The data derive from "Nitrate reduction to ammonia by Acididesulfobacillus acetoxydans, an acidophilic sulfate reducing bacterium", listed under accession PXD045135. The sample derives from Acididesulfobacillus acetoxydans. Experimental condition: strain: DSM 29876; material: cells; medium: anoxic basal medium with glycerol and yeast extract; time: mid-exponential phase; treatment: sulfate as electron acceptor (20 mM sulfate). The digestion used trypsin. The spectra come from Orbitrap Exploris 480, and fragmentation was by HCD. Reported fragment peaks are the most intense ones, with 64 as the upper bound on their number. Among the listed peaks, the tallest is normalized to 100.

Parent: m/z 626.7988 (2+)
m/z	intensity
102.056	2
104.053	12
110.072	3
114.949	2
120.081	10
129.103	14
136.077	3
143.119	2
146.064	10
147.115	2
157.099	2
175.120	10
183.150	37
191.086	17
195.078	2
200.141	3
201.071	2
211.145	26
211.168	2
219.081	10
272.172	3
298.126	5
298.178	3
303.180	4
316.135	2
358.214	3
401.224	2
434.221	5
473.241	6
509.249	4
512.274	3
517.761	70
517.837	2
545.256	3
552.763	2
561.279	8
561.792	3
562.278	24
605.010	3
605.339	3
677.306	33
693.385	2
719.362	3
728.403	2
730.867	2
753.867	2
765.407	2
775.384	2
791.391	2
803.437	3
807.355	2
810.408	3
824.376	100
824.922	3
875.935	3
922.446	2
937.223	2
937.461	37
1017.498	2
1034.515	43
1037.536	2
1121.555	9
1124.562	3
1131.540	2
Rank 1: MSPLFDQMQR
Conf.: 99%
PTMs: none | Chemical formula: C53H85N15O16S2 | Calculated mass: 1251.5740 Da | Mass error: +7.2 ppm | Explained intensity: 82% | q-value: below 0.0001 | Protein: Cysteine desulfurase IscS (iscS, A0A8S0WNZ6) | Neutral mass: 1251.583 Da | Residues whose order the peaks leave open: none
Marked peaks:
ion	m/z
immonium M	104.053
immonium F	120.081
y(1)	175.120
PL-CO internal	183.150
a(2)	191.086
b(2)-H2O	201.071
PL internal	211.145
b(2)	219.081
b(3)-H2O	298.126
SPL internal	298.178
y(2)	303.180
b(3)	316.135
PLF internal	358.214
y(3)	434.221
PLFD internal	473.241
y(8)-NH3^2	509.249
y(8)^2	517.761
y(4)-NH3	545.256
y(9)-NH3^2	552.763
y(9)^2	561.279
y(4)	562.278
y(5)	677.306
y(6)-NH3	807.355
y(6)	824.376
y(7)	937.461
y(8)-NH3	1017.498
y(8)	1034.515
y(9)	1121.555